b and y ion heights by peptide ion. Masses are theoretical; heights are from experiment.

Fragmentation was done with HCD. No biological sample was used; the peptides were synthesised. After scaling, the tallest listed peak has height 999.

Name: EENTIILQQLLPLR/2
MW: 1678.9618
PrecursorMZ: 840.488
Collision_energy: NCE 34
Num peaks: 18
175.1190 212 y1
259.0925 97 b2
288.2030 40 y2
373.1354 47 b3
385.2558 556 y3
474.1831 133 b4
498.3398 218 y4
587.2672 45 b5
611.4239 96 y5
700.3512 38 b6
739.4825 157 y6
813.4352 19 b7
867.5411 350 y7
980.6251 641 y8
1093.7092 999 y9
1206.7932 232 y10
1307.8409 68 y11
1421.8839 35 y12

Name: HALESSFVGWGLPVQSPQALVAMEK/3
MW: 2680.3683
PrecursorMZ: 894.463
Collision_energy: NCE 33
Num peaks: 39
147.1128 144 y1
209.1033 199 b2
226.1186 197 b4^2
276.1554 105 y2
313.1506 46 b6^2
322.1874 82 b3
386.6848 27 b7^2
407.1959 123 y3
436.2191 50 b8^2
451.2299 164 b4
464.7298 64 b9^2
478.2330 330 y4
493.7706 146 y9^2
538.2620 78 b5
557.7695 34 b10^2
577.3014 188 y5
586.2802 192 b11^2
601.3159 54 y11^2
625.2940 73 b6
690.3855 154 y6
699.3765 207 y13^2
761.4226 138 y7
772.3624 385 b7
871.4308 450 b8
877.4689 45 y16^2
889.4811 48 y8
928.4523 579 b9
986.5339 760 y9
1073.5659 430 y10
1114.5316 127 b10
1171.5531 849 b11
1201.6245 284 y11
1203.6173 123 b23^2
1284.6372 470 b12
1300.6930 116 y12
1397.7457 999 y13
1480.7583 55 b14
1510.8298 30 y14
1567.8512 36 y15

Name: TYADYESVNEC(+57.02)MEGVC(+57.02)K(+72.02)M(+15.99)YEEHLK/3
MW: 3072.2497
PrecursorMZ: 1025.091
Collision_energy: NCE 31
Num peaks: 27
147.1128 70 y1
260.1969 54 y2
265.1183 999 b2
336.1554 198 b3
397.2558 158 y3
409.7058 3 y6^2
451.1823 299 b4
526.2984 119 y4
583.2816 13 y8^2
614.2457 84 b5
655.3409 103 y5
743.2883 53 b6
818.4043 148 y6
830.3203 15 b7
929.3887 17 b8
951.3987 5 y14^2
965.4397 140 y7
1043.4316 14 b9
1072.9414 30 y16^2
1128.4336 2 b18^2
1165.5558 58 y8
1172.4742 7 b10
1230.5129 7 y19^2
1274.4866 4 b20^2
1369.5581 160 y21^2
1464.0793 103 b23^2
1481.6763 29 y11

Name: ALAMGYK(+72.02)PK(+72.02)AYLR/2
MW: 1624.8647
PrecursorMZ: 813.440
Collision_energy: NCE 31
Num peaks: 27
175.1190 97 y1
185.1284 439 b2
256.1656 536 b3
288.2030 71 y2
387.2061 47 b4
404.2071 3 b7^2
410.2398 36 y6^2
444.2275 28 b5
451.2664 65 y3
510.2979 60 y7^2
522.3035 56 y4
588.3101 3 b10^2
591.8295 5 y8^2
607.2908 52 b6
685.8605 4 y10^2
721.3790 14 y11^2
722.4196 39 y5
726.3838 12 b12^2
807.4069 42 b7
819.4723 999 y6
1019.5884 246 y7
1182.6517 110 y8
1239.6732 434 y9
1338.6763 3 b11
1370.7136 119 y10
1441.7509 71 y11
1451.7603 3 b12

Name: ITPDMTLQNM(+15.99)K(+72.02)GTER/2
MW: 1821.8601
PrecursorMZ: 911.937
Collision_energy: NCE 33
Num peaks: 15
175.1190 946 y1
215.1390 466 b2
304.1616 219 y2
462.2307 663 y4
558.2592 185 b5
662.3468 529 y5
804.8715 531 y13^2
809.3822 239 y6
923.4251 662 y7
1051.4836 999 y8
1161.5278 274 b10
1164.5677 708 y9
1265.6155 529 y10
1396.6559 213 y11
1511.6829 238 y12

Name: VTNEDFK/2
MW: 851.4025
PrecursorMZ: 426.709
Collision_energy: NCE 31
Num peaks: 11
147.1128 290 y1
201.1234 295 b2
294.1812 581 y2
315.1663 13 b3
377.1743 57 y6^2
409.2082 229 y3
444.2089 17 b4
538.2507 123 y4
559.2358 36 b5
652.2937 767 y5
753.3414 999 y6